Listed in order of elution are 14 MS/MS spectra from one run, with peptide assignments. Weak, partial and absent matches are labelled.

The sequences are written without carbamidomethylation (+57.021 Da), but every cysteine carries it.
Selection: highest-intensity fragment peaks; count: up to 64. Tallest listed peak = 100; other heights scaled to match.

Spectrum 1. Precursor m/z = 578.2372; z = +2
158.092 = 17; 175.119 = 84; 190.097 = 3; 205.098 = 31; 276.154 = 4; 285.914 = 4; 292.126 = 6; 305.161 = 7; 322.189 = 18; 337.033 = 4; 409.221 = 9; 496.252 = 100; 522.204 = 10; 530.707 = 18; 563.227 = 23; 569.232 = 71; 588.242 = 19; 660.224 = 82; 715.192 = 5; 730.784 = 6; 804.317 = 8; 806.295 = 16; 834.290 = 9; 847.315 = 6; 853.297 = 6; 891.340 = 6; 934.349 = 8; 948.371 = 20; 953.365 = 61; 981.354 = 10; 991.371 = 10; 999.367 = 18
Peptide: FGSSGSDSSFR with a sodium ion in place of a proton (+21.982 Da); the site is not settled (strong)
Ions assigned:
496.252 → y4+
175.119 → y1+
660.224 → b7+
569.232 → p-H2O++
953.365 → a10+
205.098 → b2+
322.189 → y2+
158.092 → y1-NH3+
806.295 → a9+
991.371 → y10-NH3+
981.354 → b10+
409.221 → y3+
834.290 → b9+
934.349 → y9-NH3+
305.161 → y2-NH3+
292.126 → b3+
847.315 → y8-NH3+

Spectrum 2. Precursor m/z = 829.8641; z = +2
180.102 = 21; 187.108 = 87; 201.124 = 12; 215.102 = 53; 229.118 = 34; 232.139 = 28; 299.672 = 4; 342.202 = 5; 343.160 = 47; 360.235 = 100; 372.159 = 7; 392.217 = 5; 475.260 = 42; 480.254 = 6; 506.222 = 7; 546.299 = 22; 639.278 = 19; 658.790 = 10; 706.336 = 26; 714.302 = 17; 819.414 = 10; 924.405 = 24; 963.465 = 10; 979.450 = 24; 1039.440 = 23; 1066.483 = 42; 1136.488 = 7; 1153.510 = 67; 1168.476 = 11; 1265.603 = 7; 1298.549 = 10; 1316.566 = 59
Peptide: DVQYSSCLCAN[Deamidated]GRK (very strong)
Intensity explained: 74%
Bond coverage: 10 of 13
Residues the ladder does not order: D1-V2, G12-K14
Ions assigned:
360.235 → y3+
187.108 → a2+
1153.510 → y10+
1316.566 → y11+
215.102 → b2+
343.160 → b3+
1066.483 → y9+
475.260 → y4+
706.336 → y6+
979.450 → y8+
546.299 → y5+
714.302 → y12-NH3++
819.414 → y7+
1298.549 → y11-H2O+
658.790 → y11++
1136.488 → y10-NH3+
506.222 → b4+

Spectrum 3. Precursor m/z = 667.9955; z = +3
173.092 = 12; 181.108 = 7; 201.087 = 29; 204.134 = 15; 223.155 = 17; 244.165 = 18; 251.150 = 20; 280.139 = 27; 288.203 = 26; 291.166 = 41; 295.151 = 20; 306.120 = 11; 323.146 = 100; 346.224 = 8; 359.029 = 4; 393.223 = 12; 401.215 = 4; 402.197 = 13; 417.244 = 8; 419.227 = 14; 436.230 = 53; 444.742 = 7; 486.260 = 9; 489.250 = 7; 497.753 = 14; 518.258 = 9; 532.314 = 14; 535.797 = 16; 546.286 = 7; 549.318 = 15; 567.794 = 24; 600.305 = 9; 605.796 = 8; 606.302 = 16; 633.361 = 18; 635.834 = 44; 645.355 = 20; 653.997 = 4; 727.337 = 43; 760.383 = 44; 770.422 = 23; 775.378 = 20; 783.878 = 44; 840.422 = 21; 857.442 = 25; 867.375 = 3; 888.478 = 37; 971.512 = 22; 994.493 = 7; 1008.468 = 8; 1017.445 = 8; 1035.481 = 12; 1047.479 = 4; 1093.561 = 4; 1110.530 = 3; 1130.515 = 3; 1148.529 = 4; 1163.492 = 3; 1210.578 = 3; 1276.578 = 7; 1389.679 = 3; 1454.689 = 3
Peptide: [Carbamyl]-AAHLLGGETDHSHTLQSGK (strong)
Intensity explained: 57%
Bond coverage: 13 of 18
Protein's organism: Salmo salar
Residues the ladder does not order: A1-A2, G6-E8, T9-D10, G18-K19
Ions assigned:
323.146 → b3+
436.230 → b4+
783.878 → y15++
727.337 → y14++
291.166 → y3+
857.442 → y8+
770.422 → y7+
840.422 → y16++
645.355 → b7-H2O+
251.150 → internal HL
295.151 → a3+
775.378 → y15-NH3++
633.361 → y6+
223.155 → internal HL-CO
606.302 → y17+++
549.318 → b5+
204.134 → y2+
419.227 → y4+
497.753 → y9++
532.314 → y5+
402.197 → y4-NH3+
1008.468 → b10+
605.796 → y11++
489.250 → y9-NH3++
994.493 → y9+
401.215 → y4-H2O+
1210.578 → y11+

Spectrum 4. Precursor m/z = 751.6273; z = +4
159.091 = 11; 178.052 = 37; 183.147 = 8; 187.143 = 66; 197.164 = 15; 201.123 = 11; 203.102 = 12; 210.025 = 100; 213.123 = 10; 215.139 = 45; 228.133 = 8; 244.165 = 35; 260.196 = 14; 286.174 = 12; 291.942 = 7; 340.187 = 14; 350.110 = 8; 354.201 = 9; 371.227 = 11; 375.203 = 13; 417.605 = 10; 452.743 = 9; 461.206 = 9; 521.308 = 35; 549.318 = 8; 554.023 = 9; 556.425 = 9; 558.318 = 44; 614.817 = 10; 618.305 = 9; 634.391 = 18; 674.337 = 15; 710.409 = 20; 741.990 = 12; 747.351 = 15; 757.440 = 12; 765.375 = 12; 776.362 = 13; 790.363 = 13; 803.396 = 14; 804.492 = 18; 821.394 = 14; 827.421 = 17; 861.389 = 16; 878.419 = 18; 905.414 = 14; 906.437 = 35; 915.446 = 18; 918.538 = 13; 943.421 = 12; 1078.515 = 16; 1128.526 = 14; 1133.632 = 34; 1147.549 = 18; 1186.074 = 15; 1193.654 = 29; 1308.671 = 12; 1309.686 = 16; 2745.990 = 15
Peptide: KIEPELHGSNEVHSHDSSTNGLINFIK with an M+1 precursor (moderate); KIEPELHGSN[Deamidated]EVHSHDSSTNGLINFIK (very weak)
The 1 Da shift has two readings: isotope or deamidation.
Protein's organism: Salmo salar
Ions assigned, taking the likeliest candidate:
521.308 → y4+
1193.654 → y11+
710.409 → b6+
804.492 → y7+
634.391 → y5+
1078.515 → y20++
1309.686 → y12+ iso1
340.187 → internal IEP
1128.526 → b21++
260.196 → y2+
905.414 → b16++
790.363 → b22+++
375.203 → internal INF
918.538 → y8+
1308.671 → y12+
371.227 → b3+
354.201 → b3-NH3+
452.743 → b8++

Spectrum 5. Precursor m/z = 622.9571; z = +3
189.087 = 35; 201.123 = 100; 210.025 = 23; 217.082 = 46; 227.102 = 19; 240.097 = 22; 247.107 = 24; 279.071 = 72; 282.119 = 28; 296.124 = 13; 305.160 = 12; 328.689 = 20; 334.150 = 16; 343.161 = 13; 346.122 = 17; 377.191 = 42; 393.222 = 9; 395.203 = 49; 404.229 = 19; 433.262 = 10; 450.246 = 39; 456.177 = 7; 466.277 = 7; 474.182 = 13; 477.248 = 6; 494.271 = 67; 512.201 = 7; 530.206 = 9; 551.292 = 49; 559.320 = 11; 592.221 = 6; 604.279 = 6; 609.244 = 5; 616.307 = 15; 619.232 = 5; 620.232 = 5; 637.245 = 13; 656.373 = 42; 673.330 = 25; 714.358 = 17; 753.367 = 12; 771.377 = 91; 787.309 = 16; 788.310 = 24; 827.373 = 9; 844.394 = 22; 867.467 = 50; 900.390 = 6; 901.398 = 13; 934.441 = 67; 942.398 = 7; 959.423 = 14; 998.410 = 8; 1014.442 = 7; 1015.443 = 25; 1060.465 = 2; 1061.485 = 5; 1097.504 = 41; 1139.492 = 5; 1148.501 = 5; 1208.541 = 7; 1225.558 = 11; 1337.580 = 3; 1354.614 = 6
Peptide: [Carbamyl]-HTIVPESTDGNGPDWAK (strong)
Intensity explained: 30%
Bond coverage: 9 of 16
Residues the ladder does not order: H1-T2, P5-S7, G10-N11, P13-D14, W15-K17
Ions assigned:
201.123 → y2-NH3+
494.271 → b4+
395.203 → b3+
377.191 → b3-H2O+
282.119 → b2+
673.330 → y6+
844.394 → y8+
404.229 → y3+
616.307 → y5+
959.423 → y9+
827.373 → y8-NH3+
530.206 → internal PESTD
942.398 → y9-NH3+
466.277 → a4+
1060.465 → y10+

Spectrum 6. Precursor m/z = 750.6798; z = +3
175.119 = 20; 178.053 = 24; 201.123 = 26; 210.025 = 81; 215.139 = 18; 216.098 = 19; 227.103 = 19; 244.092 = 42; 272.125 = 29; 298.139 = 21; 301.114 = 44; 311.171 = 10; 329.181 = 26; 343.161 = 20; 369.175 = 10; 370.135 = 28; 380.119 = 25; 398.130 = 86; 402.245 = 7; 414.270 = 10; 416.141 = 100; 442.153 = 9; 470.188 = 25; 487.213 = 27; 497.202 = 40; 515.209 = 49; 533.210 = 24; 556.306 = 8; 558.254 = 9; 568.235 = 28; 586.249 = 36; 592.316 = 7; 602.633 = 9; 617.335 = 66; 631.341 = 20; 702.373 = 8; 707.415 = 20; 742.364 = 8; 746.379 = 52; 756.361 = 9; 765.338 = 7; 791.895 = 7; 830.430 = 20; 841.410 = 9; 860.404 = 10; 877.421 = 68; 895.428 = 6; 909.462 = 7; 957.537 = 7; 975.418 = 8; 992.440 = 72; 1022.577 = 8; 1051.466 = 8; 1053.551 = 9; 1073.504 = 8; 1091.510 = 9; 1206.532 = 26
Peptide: ITNINNNQMDVDMETNINR with an M+1 precursor (strong); ITNINNN[Deamidated]QMDVDMETNINR (very weak)
The 1 Da shift has two readings: isotope or deamidation.
Intensity explained: 29%
Bond coverage: 11 of 18
Protein's organism: Salmo salar
Residues the ladder does not order: I1-T2, I4-N5, N6-M9, T15-N16, I17-N18
Ions assigned, taking the likeliest candidate:
992.440 → y8+
877.421 → y7+
617.335 → y5+
746.379 → y6+
1206.532 → y10+
329.181 → b3+
175.119 → y1+
215.139 → b2+
311.171 → b3-H2O+
1091.510 → y9+
556.306 → b5+
1073.504 → y9-H2O+
975.418 → y8-NH3+
402.245 → y3+
895.428 → b8-NH3+

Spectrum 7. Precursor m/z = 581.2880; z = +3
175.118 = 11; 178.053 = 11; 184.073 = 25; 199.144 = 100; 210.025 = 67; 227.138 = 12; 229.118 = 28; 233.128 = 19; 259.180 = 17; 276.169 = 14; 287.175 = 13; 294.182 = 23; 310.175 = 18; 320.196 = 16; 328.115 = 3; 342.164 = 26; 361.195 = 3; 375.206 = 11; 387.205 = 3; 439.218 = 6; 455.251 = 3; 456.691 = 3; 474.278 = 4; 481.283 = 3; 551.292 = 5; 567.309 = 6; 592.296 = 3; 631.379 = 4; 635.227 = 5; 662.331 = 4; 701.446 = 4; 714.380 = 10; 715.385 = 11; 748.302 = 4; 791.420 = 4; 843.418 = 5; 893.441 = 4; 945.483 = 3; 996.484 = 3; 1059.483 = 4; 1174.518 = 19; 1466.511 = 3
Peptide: [Delta:H(2)C(2)]-SIDLLDDTEFKEYK (strong)
Intensity explained: 39%
Bond coverage: 10 of 13
Protein's organism: Salmo salar
Residues the ladder does not order: S1-I2, D7-T8, Y13-K14
Ions assigned:
199.144 → a2+
342.164 → b3+
1174.518 → y9+
310.175 → y2+
227.138 → b2+
714.380 → y5+
567.309 → y4+
439.218 → y3+
843.418 → y6+
1059.483 → y8+
455.251 → b4+

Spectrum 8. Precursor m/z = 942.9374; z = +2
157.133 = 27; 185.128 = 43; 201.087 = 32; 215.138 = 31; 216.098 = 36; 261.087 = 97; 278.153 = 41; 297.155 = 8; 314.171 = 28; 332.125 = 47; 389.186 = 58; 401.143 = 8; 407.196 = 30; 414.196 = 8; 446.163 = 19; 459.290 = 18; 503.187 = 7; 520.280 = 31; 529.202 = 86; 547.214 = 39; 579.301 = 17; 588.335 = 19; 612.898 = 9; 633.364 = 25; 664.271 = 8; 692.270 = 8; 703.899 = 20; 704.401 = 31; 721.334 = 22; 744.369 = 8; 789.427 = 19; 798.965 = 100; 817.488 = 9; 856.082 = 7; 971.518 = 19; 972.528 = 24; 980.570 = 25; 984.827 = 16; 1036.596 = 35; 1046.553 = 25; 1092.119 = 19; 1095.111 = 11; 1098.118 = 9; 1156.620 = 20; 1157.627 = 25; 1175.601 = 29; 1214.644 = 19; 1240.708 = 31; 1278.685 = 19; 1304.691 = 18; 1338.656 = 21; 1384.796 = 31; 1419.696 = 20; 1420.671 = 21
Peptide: YN[Ammonia-loss]ANTYENDIALIEMK (moderate)
Ions assigned:
261.087 → b2+
529.202 → b5-H2O+
389.186 → y3-H2O+
332.125 → b3+
185.128 → internal IA
278.153 → y2+
547.214 → b5+
216.098 → internal NT
704.401 → y6+
520.280 → y4+
407.196 → y3+
1175.601 → y10+
157.133 → internal IA-CO
633.364 → y5+
1046.553 → y9+
1338.656 → y11+
446.163 → b4+
579.301 → y10-H2O++
817.488 → y7+
692.270 → b6-H2O+
414.196 → internal NDIA

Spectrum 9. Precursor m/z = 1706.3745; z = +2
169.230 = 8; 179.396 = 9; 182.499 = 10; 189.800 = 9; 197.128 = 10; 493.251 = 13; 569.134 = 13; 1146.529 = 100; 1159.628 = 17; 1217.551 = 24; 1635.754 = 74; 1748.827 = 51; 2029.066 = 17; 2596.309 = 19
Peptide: VPVLLGVTNHEFGWILPSSFAPPGWSEGFNR with an M+1 precursor (weak)
Ions assigned:
1146.529 → y10+
1635.754 → y15+
1748.827 → y16+
1217.551 → y11+
2029.066 → b19-H2O+
1159.628 → b11+
493.251 → y4+
197.128 → b2+

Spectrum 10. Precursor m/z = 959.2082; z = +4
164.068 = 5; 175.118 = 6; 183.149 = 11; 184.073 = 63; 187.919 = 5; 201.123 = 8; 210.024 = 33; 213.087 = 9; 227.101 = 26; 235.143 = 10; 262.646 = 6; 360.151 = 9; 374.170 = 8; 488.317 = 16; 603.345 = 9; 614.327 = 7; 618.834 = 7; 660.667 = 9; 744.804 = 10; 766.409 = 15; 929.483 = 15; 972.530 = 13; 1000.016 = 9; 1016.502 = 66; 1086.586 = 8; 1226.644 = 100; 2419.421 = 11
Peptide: YVYTATSGMPDFPEFMTVGLVNGEPISYYDSIIR with an M+1 precursor (weak); YVYTATSGMPDFPEFMTVGLVN[Deamidated]GEPISYYDSIIR (very weak)
The 1 Da shift has two readings: isotope or deamidation.
Ions assigned, taking the likeliest candidate:
1226.644 → y10+
1016.502 → y8+
227.101 → internal PE
488.317 → y4+
766.409 → y6+
929.483 → y7+
235.143 → a2+
603.345 → y5+
213.087 → internal PD
374.170 → internal FPE
201.123 → internal TV
175.118 → y1+

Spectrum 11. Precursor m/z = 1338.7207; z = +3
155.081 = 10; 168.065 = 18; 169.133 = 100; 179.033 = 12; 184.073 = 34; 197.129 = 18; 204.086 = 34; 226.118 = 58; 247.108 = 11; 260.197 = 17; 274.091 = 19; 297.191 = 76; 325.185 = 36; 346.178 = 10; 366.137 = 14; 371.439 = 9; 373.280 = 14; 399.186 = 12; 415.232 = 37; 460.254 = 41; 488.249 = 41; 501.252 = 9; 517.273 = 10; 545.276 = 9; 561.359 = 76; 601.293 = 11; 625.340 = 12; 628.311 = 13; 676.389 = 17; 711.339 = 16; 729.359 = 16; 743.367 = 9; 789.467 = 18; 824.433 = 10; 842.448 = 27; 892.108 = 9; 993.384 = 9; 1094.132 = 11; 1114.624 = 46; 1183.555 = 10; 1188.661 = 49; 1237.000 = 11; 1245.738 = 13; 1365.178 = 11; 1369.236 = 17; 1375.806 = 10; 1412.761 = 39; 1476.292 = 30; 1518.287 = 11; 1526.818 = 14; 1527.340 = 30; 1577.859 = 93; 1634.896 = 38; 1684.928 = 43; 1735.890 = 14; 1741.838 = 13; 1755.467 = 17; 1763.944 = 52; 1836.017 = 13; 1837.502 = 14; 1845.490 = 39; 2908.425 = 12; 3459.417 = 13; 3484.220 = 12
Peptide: unknown

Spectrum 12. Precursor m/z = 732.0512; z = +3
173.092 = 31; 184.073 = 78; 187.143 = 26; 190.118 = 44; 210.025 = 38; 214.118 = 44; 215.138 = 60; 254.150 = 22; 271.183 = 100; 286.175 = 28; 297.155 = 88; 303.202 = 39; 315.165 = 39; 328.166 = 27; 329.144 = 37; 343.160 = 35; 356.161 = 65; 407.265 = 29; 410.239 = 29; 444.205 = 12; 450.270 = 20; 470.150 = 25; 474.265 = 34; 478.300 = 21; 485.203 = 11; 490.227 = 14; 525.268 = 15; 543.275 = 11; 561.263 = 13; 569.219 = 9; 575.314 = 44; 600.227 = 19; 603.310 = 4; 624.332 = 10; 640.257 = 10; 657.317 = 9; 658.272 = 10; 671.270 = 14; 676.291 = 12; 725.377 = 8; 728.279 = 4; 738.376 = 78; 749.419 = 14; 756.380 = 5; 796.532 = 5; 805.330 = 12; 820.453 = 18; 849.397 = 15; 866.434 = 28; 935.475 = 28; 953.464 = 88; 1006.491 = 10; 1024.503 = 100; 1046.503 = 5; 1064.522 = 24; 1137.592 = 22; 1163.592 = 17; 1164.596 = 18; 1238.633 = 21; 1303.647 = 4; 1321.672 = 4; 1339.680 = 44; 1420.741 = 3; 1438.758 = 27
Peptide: [Carbamyl]-AVTINDVVTTLASQYTGLER (strong)
Intensity explained: 52%
Bond coverage: 13 of 19
Protein's organism: Salmo salar
Residues the ladder does not order: A1-V2, I4-D6, G17-R20
Ions assigned:
1024.503 → y9+
297.155 → b3-H2O+
953.464 → y8+
738.376 → y6+
215.138 → internal TI
1339.680 → y12+
575.314 → y5+
214.118 → b2+
315.165 → b3+
329.144 → internal NDV
343.160 → internal IND
474.265 → y4+
410.239 → b4-H2O+
286.175 → internal TLA
866.434 → y7+
1438.758 → y13+
187.143 → internal TI-CO
1137.592 → y10+
1238.633 → y11+
525.268 → b5-NH3+
444.205 → internal TIND
1006.491 → y9-H2O+
657.317 → b6+
756.380 → b7+
1321.672 → y12-H2O+
1420.741 → y13-H2O+

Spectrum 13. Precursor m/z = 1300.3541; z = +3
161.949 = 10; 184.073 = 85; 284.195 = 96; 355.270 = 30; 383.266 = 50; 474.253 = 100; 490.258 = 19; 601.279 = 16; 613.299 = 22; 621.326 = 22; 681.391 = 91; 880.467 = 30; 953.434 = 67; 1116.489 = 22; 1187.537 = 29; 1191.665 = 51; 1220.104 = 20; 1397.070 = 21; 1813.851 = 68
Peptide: LAVVPEMAPLLQVLVYSM[Oxidation]LPSETVIAYSMNFPTEK with an M+2 precursor (weak); LAVVPEM[Oxidation]APLLQVLVYSMLPSETVIAYSMNFPTEK with an M+2 precursor (very weak)
The fragments leave the site open.
Ions assigned, taking the likeliest candidate:
474.253 → y4+
284.195 → b3+
1813.851 → y16+
953.434 → y8+
383.266 → b4+
355.270 → a4+
1187.537 → y10+
1116.489 → y9+
621.326 → y5+

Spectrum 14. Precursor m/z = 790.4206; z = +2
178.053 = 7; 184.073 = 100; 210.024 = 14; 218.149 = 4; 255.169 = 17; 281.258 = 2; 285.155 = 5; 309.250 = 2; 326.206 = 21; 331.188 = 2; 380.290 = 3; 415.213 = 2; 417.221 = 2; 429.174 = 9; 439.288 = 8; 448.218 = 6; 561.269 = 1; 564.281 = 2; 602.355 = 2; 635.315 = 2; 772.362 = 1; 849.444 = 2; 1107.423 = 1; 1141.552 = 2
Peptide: [Formyl]-LLALYETISQAMKA (strong)
Intensity explained: 27%
Bond coverage: 7 of 13
Residues the ladder does not order: L1-L2, T7-I8, S9-M12, K13-A14
Ions assigned:
326.206 → b3+
255.169 → b2+
439.288 → b4+
218.149 → y2+
1141.552 → y10+
635.315 → y6+
849.444 → y8+
602.355 → b5+

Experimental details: Organism of origin: Salmo salar. Atlantic salmon were fed a fishmeal control diet or diets with soybean meal and/or Candida utilis yeast to study distal intestine responses and plasma proteome changes. Plasma from four fish per diet (fishmeal, soybean meal, soybean meal plus 200 g/kg C. utilis, fishmeal plus 200 g/kg C. utilis) was sampled after 30 days of feeding and analysed by label-free proteomics. Proteolysis: trypsin. Instrument | Q Exactive.